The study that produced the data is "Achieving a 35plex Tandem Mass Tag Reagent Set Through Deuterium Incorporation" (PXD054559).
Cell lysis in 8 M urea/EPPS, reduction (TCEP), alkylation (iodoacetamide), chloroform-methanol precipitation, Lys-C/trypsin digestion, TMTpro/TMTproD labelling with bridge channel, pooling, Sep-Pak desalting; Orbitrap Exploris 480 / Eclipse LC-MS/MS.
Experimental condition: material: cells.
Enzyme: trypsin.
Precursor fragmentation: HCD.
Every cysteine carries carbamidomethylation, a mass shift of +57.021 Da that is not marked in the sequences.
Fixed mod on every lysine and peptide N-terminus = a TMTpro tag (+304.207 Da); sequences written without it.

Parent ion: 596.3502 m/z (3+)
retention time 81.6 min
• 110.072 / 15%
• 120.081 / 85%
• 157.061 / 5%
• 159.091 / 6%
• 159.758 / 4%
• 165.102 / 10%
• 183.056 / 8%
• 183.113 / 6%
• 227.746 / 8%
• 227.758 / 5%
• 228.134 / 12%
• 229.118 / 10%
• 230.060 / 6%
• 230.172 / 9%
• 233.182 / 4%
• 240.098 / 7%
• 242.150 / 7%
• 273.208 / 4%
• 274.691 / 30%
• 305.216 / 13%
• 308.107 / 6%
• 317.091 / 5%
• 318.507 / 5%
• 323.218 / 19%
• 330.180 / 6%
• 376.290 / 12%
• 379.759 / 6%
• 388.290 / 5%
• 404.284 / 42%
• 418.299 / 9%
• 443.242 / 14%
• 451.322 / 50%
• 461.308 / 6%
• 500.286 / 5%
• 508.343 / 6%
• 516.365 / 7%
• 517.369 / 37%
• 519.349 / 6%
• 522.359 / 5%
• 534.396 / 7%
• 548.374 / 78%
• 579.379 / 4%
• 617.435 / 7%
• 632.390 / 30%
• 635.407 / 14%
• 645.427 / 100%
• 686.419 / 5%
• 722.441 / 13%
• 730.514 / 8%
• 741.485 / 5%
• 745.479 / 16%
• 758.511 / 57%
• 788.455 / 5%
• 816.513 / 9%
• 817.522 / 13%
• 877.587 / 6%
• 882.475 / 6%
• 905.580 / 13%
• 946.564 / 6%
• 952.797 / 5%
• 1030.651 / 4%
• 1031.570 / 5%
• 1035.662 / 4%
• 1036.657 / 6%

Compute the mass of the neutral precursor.
It comes to 1786.029 Da, via (m/z − 1.00728) × 3.

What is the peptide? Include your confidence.
1) VLQLFCSSPK (very high, 99%)

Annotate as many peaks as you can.
* 451.322 = y(1)
* 548.374 = y(2)
* 274.691 = y(2) 2+
* 635.407 = y(3)
* 722.441 = y(4)
* 882.475 = y(5)
* 404.284 = b(1)
* 517.369 = b(2)
* 645.427 = b(3)
* 758.511 = b(4)
* 905.580 = b(5)
* 741.485 = b(4)-NH3
* 376.290 = a(1)
* 617.435 = a(3)
* 730.514 = a(4)
* 877.587 = a(5)
* 242.150 = int(LQ)
* 308.107 = int(FC)
* 120.081 = F immonium
* 305.216 = intact tag

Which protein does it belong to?
Coatomer subunit gamma-2 (COPG2, Q9UBF2), residues 291 to 300; number of other genes with the same peptide: 1.